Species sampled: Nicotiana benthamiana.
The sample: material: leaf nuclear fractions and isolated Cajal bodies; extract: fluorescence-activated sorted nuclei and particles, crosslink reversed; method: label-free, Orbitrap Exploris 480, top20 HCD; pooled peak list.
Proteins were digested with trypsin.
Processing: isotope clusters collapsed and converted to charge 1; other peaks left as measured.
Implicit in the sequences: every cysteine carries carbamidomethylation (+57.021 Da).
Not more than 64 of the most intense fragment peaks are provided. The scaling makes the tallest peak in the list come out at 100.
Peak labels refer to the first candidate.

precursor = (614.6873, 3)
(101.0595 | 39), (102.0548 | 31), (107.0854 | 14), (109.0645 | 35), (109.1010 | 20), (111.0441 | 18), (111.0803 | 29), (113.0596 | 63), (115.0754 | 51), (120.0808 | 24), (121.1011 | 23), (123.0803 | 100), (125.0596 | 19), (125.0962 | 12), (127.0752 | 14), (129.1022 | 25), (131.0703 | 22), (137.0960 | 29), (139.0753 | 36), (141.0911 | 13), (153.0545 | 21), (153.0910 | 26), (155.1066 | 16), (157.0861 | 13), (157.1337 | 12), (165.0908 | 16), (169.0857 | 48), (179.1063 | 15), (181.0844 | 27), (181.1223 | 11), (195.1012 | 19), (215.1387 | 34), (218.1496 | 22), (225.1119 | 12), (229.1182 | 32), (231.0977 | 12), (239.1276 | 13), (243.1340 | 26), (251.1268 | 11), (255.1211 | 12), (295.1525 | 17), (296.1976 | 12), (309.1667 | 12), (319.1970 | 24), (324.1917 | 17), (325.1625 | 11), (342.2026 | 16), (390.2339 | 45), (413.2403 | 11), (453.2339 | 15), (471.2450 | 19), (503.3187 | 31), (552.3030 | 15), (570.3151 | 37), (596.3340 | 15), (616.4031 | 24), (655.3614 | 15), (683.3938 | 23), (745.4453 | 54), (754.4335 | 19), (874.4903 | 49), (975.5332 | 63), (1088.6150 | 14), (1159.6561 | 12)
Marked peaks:
y9 975.5332
y7 745.4453
y8 874.4903
y4 390.2339
b5 570.3151
a2 215.1387
a1 102.0548
y5 503.3187
b2 243.1340
y1-H2O 129.1022
y6 616.4031
y3 319.1970
b6 683.3938
y2 218.1496
b7 754.4335
b4 471.2450
b3-H2O 324.1917
b3 342.2026
b5-H2O 552.3030
b4-H2O 453.2339
y10 1088.6150
y11 1159.6561
internal EVIA 413.2403
Leading candidate: ELVEVIALTEELLATAK
ID confidence: confident
Modifications: none
Mass error: +0.2 ppm
Explained intensity: 39%
Bond coverage: 14 of 16
Residues the ladder does not order: E1-L2, A16-K17